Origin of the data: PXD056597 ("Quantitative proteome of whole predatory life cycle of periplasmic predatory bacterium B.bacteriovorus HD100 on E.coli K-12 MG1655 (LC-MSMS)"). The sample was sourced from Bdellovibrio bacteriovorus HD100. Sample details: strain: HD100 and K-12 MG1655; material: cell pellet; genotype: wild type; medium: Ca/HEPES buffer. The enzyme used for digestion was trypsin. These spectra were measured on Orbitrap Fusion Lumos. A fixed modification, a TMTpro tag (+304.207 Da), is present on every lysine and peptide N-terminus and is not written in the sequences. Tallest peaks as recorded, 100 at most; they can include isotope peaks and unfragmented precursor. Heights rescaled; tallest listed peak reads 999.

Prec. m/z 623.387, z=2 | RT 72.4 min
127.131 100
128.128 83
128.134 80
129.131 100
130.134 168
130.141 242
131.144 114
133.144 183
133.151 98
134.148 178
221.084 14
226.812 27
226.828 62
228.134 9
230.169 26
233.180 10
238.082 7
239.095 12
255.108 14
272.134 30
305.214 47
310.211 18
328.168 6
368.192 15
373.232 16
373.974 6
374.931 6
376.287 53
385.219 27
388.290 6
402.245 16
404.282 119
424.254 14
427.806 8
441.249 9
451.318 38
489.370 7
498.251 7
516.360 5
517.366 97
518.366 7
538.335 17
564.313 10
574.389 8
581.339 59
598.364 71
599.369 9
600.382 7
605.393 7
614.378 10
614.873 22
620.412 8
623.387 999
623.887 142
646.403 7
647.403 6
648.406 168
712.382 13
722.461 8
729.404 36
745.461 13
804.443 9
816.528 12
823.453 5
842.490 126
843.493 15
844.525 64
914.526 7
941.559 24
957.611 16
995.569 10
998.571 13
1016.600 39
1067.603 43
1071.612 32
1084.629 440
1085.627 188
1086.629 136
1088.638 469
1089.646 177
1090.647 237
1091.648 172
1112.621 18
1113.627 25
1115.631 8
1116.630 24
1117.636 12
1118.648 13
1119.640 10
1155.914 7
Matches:
- VIMPVLNR	secure
Modifications: only the fixed ones
Theoretical neutral mass: 1244.7600 Da
Explained intensity: 59%
From protein: Uncharacterized protein (Bd2386, Q6MKK2)
Residues: 166-173
Neutral mass: 1244.759 Da
Stretches of unproven order: N7-R8
Ions assigned: y3 402.245, y5 598.364, y6 729.404, y7 842.490, b1 404.282, b2 517.366, b3 648.406, b4 745.461, b5 844.525, b6 957.611, y2-NH3 272.134, y3-NH3 385.219, y5-NH3 581.339, y6-NH3 712.382, a1 376.287, a2 489.370, a3 620.412, a5 816.528, prec-H2O(2+) 614.378, prec-NH3(2+) 614.873, prec(2+) 623.387, internal-PVL 310.211, internal-MPV 328.168, internal-PVLN 424.254, internal-IMPV 441.249, intact tag 305.214, reporter 127.131, reporter 128.128, reporter 128.134, reporter 129.131, reporter 130.134, reporter 130.141, reporter 131.144, reporter 133.144, reporter 133.151, reporter 134.148, b2 13C 518.366, y5 13C 599.369, prec(2+) 13C 623.887, y7 13C 843.493